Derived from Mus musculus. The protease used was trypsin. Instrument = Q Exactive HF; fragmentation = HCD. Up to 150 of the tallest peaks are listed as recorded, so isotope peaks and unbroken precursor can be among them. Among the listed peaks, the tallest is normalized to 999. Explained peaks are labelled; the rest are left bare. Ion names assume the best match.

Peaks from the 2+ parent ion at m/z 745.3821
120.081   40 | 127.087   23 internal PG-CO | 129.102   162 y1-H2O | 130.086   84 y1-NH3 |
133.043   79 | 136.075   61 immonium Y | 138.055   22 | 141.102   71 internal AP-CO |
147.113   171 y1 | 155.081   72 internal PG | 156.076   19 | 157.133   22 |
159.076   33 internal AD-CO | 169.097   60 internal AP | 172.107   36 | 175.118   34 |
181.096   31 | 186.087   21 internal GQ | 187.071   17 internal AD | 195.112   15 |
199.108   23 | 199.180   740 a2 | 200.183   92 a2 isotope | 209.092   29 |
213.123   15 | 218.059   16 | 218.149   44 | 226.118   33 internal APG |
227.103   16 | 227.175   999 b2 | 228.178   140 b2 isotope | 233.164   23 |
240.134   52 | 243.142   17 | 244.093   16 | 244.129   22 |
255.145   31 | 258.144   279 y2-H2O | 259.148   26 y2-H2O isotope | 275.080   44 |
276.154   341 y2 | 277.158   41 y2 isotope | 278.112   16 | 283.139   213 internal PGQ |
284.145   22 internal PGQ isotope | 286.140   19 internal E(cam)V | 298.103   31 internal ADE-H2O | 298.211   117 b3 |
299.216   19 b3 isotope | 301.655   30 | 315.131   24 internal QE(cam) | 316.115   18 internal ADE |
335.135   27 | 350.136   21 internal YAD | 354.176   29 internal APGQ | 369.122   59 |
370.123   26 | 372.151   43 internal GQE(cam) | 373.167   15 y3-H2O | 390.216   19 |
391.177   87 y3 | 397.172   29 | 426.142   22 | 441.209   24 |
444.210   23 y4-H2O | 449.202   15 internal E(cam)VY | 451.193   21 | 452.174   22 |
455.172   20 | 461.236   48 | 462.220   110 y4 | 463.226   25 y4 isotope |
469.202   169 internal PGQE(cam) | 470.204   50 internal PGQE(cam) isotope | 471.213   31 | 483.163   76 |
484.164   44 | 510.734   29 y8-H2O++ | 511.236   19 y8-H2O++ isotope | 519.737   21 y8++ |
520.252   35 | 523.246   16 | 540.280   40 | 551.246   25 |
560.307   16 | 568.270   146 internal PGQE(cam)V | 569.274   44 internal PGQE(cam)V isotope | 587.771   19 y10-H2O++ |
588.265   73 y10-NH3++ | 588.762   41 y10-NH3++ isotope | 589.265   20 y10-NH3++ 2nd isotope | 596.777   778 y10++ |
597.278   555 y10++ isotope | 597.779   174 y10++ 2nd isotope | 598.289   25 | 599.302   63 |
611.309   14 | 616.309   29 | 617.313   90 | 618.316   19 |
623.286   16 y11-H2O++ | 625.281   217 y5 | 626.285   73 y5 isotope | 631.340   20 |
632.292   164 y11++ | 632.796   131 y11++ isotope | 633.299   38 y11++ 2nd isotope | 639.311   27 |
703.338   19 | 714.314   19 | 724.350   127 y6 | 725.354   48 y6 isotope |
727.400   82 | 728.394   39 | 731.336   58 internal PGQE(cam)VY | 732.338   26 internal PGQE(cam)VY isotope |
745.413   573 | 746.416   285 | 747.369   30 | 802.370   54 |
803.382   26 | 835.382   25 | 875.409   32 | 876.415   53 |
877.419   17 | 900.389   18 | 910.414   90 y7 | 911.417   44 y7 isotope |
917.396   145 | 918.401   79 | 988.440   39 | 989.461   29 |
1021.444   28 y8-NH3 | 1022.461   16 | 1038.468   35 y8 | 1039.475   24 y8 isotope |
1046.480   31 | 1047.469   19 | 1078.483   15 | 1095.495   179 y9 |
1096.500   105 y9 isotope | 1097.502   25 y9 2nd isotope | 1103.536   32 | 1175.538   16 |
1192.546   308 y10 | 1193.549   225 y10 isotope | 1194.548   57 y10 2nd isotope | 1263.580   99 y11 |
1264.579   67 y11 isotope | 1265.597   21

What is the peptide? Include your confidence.
  LLAPGQE(cam)VYADEK - 90%

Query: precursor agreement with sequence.
A theoretical m/z of 745.3803 puts the error at +2.4 ppm.